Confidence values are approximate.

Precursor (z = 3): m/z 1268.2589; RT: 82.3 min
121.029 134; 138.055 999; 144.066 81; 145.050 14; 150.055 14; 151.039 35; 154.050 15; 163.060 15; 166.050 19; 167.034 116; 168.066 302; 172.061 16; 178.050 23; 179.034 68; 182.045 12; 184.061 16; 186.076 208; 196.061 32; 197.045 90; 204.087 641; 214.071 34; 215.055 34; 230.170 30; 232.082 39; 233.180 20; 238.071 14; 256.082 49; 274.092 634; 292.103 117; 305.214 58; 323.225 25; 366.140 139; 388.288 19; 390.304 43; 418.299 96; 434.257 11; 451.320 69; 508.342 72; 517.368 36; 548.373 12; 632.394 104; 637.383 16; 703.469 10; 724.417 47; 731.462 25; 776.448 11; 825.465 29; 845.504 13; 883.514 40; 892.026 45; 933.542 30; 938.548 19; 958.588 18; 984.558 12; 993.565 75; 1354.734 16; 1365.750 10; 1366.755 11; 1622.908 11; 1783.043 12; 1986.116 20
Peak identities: HexNAc fragment 138.06; HexNAc fragment 144.07; HexNAc-2H2O 168.07; HexNAc-H2O 186.08; HexNAc 204.09; tag ion 305.21; HexHexNAc 366.14; a_1 390.30; b_1 418.30; y_1 451.32; y_2 508.34; b_2 517.37; b_3 632.39; y_3 637.38; a_4 703.47; y_4 724.42; b_4 731.46; y_5 825.47; b_5 845.50; Y0(2+) 892.03; y_6 938.55; b_6 958.59; Y1(2+) 993.57; y_10 1365.75; y_10+i 1366.76; Y0 1783.04; Y1 1986.12
Putative peptide: [TMTpro]-IVDVNLTSEGK[TMTpro] plus an N-glycan near 2020 Da; its composition is open
Confidence: probable

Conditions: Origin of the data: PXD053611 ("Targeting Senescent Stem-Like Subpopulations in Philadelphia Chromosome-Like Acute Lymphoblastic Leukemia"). The sample was prepared from Mus musculus. Experimental condition: run type: fraction series; material: leukemia cells from xenograft; health: CRLF2-rearranged Ph-like B-cell acute lymphoblastic leukemia; treatment: ruxolitinib in vivo; extract: TiO2 phosphopeptide enrichment; mixed channels: ruxolitinib 0, 3, 7, 28, 56 days in two xenograft models; fraction: 18. Protease: trypsin. The fragmentation method was HCD, and the measurements were made on Q Exactive HF.